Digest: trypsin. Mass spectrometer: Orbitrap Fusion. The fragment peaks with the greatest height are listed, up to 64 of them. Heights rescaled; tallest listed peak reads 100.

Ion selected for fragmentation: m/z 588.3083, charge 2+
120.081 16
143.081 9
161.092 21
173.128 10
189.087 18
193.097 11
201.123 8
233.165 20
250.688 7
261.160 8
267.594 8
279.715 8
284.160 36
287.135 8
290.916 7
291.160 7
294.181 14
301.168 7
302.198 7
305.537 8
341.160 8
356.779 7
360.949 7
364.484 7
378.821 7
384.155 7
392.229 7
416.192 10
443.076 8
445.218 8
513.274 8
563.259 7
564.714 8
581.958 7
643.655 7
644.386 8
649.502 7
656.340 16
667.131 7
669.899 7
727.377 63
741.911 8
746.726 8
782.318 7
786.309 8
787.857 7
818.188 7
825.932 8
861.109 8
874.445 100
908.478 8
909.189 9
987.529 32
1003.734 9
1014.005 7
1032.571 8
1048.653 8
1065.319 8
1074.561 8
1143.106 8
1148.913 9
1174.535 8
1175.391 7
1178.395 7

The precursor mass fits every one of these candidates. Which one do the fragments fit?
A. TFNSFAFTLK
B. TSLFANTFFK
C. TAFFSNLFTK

(B)

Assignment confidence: 99%
Fragment matches: 120.08 is imm. F | 161.09 is a2 | 173.13 is int. SL-CO | 189.09 is b2 | 201.12 is int. SL | 233.17 is int. LF-CO | 261.16 is int. LF | 284.16 is b3-H2O | 287.14 is int. ANT | 294.18 is y2 | 656.34 is y5 | 727.38 is y6 | 874.45 is y7 | 987.53 is y8 | 1074.56 is y9